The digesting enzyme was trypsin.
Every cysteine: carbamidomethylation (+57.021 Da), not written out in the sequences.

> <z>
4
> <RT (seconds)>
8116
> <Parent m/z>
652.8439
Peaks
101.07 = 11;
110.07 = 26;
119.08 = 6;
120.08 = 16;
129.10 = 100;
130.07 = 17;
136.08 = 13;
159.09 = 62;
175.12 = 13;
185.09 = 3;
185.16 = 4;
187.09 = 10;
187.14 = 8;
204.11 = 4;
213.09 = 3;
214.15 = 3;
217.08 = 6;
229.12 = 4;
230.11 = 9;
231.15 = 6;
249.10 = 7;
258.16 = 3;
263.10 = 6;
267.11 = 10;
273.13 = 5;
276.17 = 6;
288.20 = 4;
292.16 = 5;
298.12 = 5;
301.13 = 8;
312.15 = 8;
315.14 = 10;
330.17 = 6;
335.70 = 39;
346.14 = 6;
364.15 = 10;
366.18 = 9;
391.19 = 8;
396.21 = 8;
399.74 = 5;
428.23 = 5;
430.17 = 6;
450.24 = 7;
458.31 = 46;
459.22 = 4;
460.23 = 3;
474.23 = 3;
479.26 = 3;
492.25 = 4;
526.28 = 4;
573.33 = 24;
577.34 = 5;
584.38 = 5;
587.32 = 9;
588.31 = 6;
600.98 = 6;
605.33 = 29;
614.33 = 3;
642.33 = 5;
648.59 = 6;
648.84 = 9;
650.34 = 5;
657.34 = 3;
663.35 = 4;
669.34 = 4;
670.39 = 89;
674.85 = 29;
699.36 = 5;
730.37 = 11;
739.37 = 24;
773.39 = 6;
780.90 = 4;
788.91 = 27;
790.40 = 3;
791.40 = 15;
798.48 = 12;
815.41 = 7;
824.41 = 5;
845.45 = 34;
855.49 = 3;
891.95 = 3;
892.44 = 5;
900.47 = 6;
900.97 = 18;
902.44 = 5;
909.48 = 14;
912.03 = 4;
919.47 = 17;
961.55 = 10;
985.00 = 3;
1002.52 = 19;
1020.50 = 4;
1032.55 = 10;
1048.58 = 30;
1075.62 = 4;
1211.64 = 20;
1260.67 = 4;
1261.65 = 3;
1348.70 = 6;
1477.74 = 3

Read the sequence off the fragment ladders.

Precursor record: m/z 652.8439 | charge 4+ | neutral mass 2607.346 Da.

y ions: C-terminus first, starting mass water plus a proton (19.018):
y1 175.12: +156.10 = R
y2 288.20: +113.08 = L/I
y4 458.31: +170.11 = a gap (could be A + V, or G + L/I, in either order)
y5 573.33: +115.02 = D
y6 670.39: +97.06 = P
y7 798.48: +128.09 = K
y8 961.55: +163.07 = Y
y9 1048.58: +87.03 = S
y10 1211.64: +163.06 = Y
y11 1348.70: +137.06 = H
y12 1477.74: +129.04 = E
MH+ - last y ion: 1130.61 = an unread stretch

Reading the b ions from the N-terminus, with a proton (1.007) as the start:
b2 276.17: +275.16 = a gap (could be F + K, in either order)
b3 391.19: +115.02 = D
b4 492.25: +101.06 = T
b5 605.33: +113.08 = L/I
b6 791.40: +186.07 = W
b7 919.47: +128.07 = Q
b8 1032.55: +113.08 = L/I

From b 1032.55, y 1477.74 and the neutral mass: 99.07 = V

Result: [gap 275.16]DTLWQLVEHYSYKPD[gap 170.11]LR, incomplete where a mass is shown. L = Leu or Ile.

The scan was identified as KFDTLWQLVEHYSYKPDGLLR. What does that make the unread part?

KF weighs 275.163, for the gap of 275.16.
GL weighs 170.106, for the gap of 170.11.
Its calculated mass is 2607.349 Da, and the precursor gives 2607.346.

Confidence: confident, 99%
Fragment annotation: 175.12 (y1); 288.20 (y2); 458.31 (y4); 573.33 (y5); 670.39 (y6); 335.70 (y6++); 798.48 (y7); 399.74 (y7++); 961.55 (y8); 1048.58 (y9); 1211.64 (y10); 1348.70 (y11); 674.85 (y11++); 450.24 (y11+++); 1477.74 (y12); 739.37 (y12++); 788.91 (y13++); 526.28 (y13+++); 845.45 (y14++); 909.48 (y15++); 1002.52 (y16++); 276.17 (b2); 391.19 (b3); 492.25 (b4); 605.33 (b5); 791.40 (b6); 396.21 (b6++); 919.47 (b7); 460.23 (b7++); 1032.55 (b8); 699.36 (b11++); 780.90 (b12++); 824.41 (b13++); 730.37 (y12-H2O++); 900.47 (y15-H2O++); 900.97 (y15-NH3++); 258.16 (b2-H2O); 474.23 (b4-H2O); 587.32 (b5-H2O); 773.39 (b6-H2O); 902.44 (b7-NH3); 815.41 (b13-H2O++); 577.34 (a5); 648.59 (precursor-NH3++++); 185.09 (internal-PD-CO); 213.09 (internal-PD); 217.08 (internal-DT); 229.12 (internal-VE); 249.10 (internal-EH-H2O); 263.10 (internal-FD); 267.11 (internal-EH); 273.13 (internal-HY-CO); 292.16 (internal-YK); 301.13 (internal-HY); 312.15 (internal-DTL-H2O); 315.14 (internal-WQ); 330.17 (internal-DTL); 346.14 (internal-FDT-H2O); 364.15 (internal-FDT); 366.18 (internal-VEH); 428.23 (internal-LWQ); 430.17 (internal-EHY); 479.26 (internal-LVEH); 101.07 (immonium Q); 110.07 (immonium H); 120.08 (immonium F); 136.08 (immonium Y); 159.09 (immonium W); 648.84 (precursor-NH3++++ 13C)